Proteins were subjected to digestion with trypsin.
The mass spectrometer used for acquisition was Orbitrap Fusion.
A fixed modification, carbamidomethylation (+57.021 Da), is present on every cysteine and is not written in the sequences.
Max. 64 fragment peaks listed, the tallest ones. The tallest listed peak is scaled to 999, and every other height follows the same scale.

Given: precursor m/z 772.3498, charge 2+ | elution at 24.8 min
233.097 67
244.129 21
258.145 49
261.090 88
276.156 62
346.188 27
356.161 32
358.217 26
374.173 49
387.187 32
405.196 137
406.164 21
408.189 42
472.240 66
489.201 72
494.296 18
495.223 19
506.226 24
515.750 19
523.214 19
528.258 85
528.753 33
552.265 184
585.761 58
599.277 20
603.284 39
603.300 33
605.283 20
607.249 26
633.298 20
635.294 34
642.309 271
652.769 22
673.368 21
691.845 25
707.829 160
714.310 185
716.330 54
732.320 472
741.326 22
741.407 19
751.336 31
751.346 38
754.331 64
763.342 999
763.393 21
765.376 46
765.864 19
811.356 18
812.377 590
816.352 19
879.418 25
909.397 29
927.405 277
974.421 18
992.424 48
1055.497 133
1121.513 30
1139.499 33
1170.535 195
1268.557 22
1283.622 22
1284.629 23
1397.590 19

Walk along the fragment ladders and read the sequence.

The neutral mass of the precursor (m/z 772.3498, 2+) is 1542.685 Da.

Start at 19.018 (water plus a proton) and follow the y series from the C-terminus:
y2 276.156: +257.138 = possibly E + K, or R + T
y3 405.196: +129.040 = E
y4 552.265: +147.069 = F
y6 812.377: +260.112 = possibly L/I + M(+15.99), or P + Y
y7 927.405: +115.028 = D
y8 1055.497: +128.092 = K
y9 1170.535: +115.038 = D
y10 1283.622: +113.087 = L/I
The whole peptide (MH+) lies 260.07 above the last y ion, matching possibly E + M

b ladder, read from the N-terminal end, beginning with a proton (1.007):
b2 261.090: +260.083 = possibly E + M
b3 374.173: +113.083 = L/I
b4 489.201: +115.028 = D
b6 732.320: +243.119 = possibly D + K, or G + W, or R + S
b8 992.424: +260.104 = possibly L/I + M(+15.99), or P + Y
b9 1139.499: +147.075 = F
b10 1268.557: +129.058 = E
b11 1397.590: +129.033 = E
Final b -> MH+ less water: 128.09 = K

Partial sequence: <gap 260.083>LDKD<gap 260.104>FEEK. L is written for L/I.

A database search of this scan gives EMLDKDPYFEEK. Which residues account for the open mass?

EM weighs 260.083, for the gap of 260.083.
PY weighs 260.116, for the gap of 260.104.
Total: 1542.691 Da calculated, 1542.685 Da from the precursor.

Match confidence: very strong
Identified fragments:
ion	m/z
a2	233.097
int(DK)	244.129
y2-18	258.145
b2	261.090
y2	276.156
b3-18	356.161
b3	374.173
y3-18	387.187
y3	405.196
int(PYF)	408.189
int(LDKD)	472.240
b4	489.201
int(DPYF)	523.214
y8^2+	528.258
y4	552.265
y9^2+	585.761
b5-18	599.277
y10-18^2+	633.298
y10^2+	642.309
y11^2+	707.829
b6-18	714.310
b6	732.320
precursor-18^2+	763.342
b7-18	811.356
y6	812.377
y7-18	909.397
y7	927.405
b8-18	974.421
b8	992.424
y8	1055.497
b9-18	1121.513
b9	1139.499
y9	1170.535
b10	1268.557
y10	1283.622
y10 M+1	1284.629
b11	1397.590